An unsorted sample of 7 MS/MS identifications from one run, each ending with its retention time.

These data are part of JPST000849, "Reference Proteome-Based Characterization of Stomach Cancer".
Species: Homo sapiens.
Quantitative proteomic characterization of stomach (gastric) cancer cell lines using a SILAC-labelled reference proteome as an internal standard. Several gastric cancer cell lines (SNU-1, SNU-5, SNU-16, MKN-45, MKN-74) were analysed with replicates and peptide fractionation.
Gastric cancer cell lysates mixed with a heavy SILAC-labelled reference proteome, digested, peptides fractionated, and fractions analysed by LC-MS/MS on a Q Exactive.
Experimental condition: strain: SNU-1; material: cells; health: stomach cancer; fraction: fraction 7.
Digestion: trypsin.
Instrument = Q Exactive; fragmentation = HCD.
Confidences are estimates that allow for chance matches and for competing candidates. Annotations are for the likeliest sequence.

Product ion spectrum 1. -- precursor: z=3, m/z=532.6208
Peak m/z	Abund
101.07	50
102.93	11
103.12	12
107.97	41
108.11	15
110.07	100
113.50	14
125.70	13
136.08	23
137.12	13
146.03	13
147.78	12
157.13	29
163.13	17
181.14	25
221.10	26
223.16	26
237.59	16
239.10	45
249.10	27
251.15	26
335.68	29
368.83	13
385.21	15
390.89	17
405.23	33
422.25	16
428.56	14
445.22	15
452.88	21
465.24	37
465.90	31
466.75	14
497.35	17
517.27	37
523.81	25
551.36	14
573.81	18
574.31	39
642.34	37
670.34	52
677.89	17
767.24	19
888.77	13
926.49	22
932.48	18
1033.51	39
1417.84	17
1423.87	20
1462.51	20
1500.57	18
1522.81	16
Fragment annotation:
181.14 y1 +R[+6.0201]
405.23 y3 +HS
670.34 y5 +HQ
335.68 y5++
385.21 y6++ +V
932.48 y7 +Y
466.75 y7++
1033.51 y8 +T
517.27 y8++
573.81 y9++ +I
642.34 y10++ +H
428.56 y10+++
163.13 y1-H2O
157.13 a2
101.07 immonium Q
110.07 immonium H
136.08 immonium Y
Potential peptides: {"LAQHITYVHQHSR[+6.0201]": 0.99}
RT (min): 20.2

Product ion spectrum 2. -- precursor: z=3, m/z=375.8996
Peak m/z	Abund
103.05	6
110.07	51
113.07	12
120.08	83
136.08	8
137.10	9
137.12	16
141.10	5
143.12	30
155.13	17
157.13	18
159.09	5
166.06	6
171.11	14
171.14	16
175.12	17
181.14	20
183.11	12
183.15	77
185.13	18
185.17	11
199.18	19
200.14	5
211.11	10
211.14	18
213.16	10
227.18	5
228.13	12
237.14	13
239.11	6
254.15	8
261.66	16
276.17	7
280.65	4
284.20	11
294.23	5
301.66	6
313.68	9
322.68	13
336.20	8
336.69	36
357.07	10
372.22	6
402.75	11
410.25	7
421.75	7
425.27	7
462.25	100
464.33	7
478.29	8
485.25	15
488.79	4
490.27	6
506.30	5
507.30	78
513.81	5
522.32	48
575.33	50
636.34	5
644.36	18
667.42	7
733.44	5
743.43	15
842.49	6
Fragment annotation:
181.14 y1 +R[+6.0201]
410.25 y4 +GTA
507.30 y5 +P
254.15 y5++
644.36 y6 +H
322.68 y6++
743.43 y7 +V
372.22 y7++
842.49 y8 +V
421.75 y8++
478.29 y9++ +L
513.81 y10++ +A
171.11 b2 +VA
284.20 b3 +L
490.27 y5-NH3
313.68 y6-H2O++
464.33 b5-H2O
143.12 a2
336.20 internal-VVH
110.07 immonium H
Potential peptides: {"VALVVHPGTAR[+6.0201]": 0.99}
RT (min): 32.8

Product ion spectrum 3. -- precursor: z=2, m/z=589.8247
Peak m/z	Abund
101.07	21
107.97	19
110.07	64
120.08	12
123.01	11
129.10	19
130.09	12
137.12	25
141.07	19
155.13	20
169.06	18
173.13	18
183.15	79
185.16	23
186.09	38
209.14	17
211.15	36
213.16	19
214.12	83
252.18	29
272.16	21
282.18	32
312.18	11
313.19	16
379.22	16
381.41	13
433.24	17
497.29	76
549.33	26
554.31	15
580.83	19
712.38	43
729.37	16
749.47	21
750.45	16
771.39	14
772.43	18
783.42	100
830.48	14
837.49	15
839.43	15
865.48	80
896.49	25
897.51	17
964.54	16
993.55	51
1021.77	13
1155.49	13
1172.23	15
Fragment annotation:
155.13 y1 +K[+8.0142]
379.22 y3 +SH
549.33 y5 +GI
712.38 y6 +Y
783.42 y7 +A
896.49 y8 +L
993.55 y9 +P
497.29 y9++
554.31 y10++ +N
186.09 b2 +AN
137.12 y1-H2O
169.06 b2-NH3
580.83 prec-H2O++
282.18 internal-PLA
110.07 immonium H
Potential peptides: {"ANPLAYGISHK[+8.0142]": 0.99}
RT (min): 42.2

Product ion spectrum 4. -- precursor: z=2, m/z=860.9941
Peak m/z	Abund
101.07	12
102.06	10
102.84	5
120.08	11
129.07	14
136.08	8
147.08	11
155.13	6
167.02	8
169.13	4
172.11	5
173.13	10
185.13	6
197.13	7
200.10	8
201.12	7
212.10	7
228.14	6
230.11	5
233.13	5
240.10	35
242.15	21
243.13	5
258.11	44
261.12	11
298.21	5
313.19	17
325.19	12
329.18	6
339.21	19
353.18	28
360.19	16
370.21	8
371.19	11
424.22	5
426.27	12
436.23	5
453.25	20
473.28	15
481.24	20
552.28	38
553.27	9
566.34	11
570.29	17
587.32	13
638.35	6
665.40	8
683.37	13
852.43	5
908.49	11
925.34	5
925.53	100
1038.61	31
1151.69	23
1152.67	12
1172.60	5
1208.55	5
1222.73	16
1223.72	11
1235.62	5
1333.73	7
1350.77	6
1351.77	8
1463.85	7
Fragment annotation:
155.13 y1 +K[+8.0142]
339.21 y3 +PS
453.25 y4 +N
566.34 y5 +L
665.40 y6 +V
925.53 y8 +PY
1038.61 y9 +I
1151.69 y10 +L
1222.73 y11 +A
1350.77 y12 +Q
1463.85 y13 +L
258.11 b2 +EQ
371.19 b3 +L
570.29 b5 +QA
683.37 b6 +L
436.23 y4-NH3
908.49 y8-NH3
240.10 b2-H2O
353.18 b3-H2O
481.24 b4-H2O
552.28 b5-H2O
102.06 a1
230.11 a2
172.11 internal-QA-CO
185.13 internal-AL
200.10 internal-QA
212.10 internal-NP
228.14 internal-LN
233.13 internal-PY-CO
242.15 internal-QL
261.12 internal-PY
298.21 internal-ALI
313.19 internal-LQA
325.19 internal-LNP
360.19 internal-PYV
370.21 internal-QLQ
426.27 internal-LQAL
473.28 internal-IPYV
587.32 internal-PYVLN
101.07 immonium Q
136.08 immonium Y
1351.77 y12 13C
Potential peptides: {"EQLQALIPYVLNPSK[+8.0142]": 0.99}
RT (min): 93.9

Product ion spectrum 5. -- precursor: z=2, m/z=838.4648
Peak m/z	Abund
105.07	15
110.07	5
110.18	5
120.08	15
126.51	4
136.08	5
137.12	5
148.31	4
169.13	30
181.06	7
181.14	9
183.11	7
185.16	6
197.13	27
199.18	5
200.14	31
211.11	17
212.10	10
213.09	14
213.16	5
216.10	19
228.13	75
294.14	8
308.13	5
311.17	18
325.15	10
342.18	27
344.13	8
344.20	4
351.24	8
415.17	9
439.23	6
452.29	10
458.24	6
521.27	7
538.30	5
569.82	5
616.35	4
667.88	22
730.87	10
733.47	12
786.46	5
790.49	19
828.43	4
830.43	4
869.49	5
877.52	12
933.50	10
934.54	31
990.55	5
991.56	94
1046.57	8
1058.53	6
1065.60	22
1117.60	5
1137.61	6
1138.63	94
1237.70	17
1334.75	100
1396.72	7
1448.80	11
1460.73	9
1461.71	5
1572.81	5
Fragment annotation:
181.14 y1 +R[+6.0201]
351.24 y3 +GL
452.29 y4 +T
733.47 y7 +PAL
790.49 y8 +G
877.52 y9 +S
934.54 y10 +G
991.56 y11 +G
1138.63 y12 +F
569.82 y12++
1237.70 y13 +V
1334.75 y14 +P
667.88 y14++
1448.80 y15 +N
228.13 b2 +NL
342.18 b3 +N
439.23 b4 +P
538.30 b5 +V
211.11 b2-NH3
325.15 b3-NH3
521.27 b5-NH3
200.14 a2
169.13 internal-PV-CO
197.13 internal-PV
212.10 internal-NP
311.17 internal-NPV
344.20 internal-PVF
458.24 internal-NPVF
120.08 immonium F
Potential peptides: {"NLNPVFGGSGPALTGLR[+6.0201]": 0.99}
RT (min): 89.0

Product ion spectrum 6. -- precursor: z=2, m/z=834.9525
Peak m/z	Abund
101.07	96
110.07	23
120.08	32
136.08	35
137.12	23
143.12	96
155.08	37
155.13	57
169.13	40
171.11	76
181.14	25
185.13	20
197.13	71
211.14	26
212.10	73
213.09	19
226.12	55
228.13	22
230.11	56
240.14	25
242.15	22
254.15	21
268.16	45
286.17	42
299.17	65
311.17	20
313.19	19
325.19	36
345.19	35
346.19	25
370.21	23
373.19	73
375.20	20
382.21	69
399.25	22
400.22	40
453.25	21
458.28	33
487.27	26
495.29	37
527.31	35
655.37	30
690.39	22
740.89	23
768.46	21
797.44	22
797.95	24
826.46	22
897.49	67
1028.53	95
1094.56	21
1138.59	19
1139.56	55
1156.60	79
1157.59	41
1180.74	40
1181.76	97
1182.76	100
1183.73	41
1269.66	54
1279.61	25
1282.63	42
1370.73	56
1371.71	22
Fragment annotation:
155.13 y1 +K[+8.0142]
286.17 y2 +M
399.25 y3 +I
527.31 y4 +Q
655.37 y5 +Q
768.46 y6 +L
897.49 y7 +E
1028.53 y8 +M
1156.60 y9 +Q
1370.73 y11 +TL
171.11 b2 +AV
299.17 b3 +Q
400.22 b4 +T
137.12 y1-H2O
1138.59 y9-H2O
1139.56 y9-NH3
740.89 y12-H2O++
382.21 b4-H2O
495.29 b5-H2O
143.12 a2
370.21 internal-LQQ
101.07 immonium Q
Potential peptides: {"AVQTLQMELQQIMK[+8.0142]": 0.99}
RT (min): 94.0

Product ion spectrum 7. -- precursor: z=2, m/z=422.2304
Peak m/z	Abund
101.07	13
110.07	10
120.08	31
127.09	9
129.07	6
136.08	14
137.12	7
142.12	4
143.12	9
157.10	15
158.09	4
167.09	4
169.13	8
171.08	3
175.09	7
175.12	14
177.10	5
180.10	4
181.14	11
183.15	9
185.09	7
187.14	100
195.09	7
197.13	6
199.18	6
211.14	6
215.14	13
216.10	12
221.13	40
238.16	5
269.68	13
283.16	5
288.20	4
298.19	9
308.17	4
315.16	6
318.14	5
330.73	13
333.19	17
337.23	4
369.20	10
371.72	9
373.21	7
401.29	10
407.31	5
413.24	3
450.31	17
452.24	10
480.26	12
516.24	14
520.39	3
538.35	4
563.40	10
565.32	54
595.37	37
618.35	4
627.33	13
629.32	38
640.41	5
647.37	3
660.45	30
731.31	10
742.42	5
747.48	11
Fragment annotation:
181.14 y1 +R[+6.0201]
238.16 y2 +G
369.20 y3 +M
516.24 y4 +M[+15.9949]
629.32 y5 +L
315.16 y5++
215.14 b2 +TI
452.24 y4-CH4SO
565.32 y5-CH4SO
283.16 y5-CH4SO++
197.13 b2-H2O
187.14 a2
Potential peptides: {"TILM[+15.9949]MGR[+6.0201]": 0.95}
RT (min): 41.9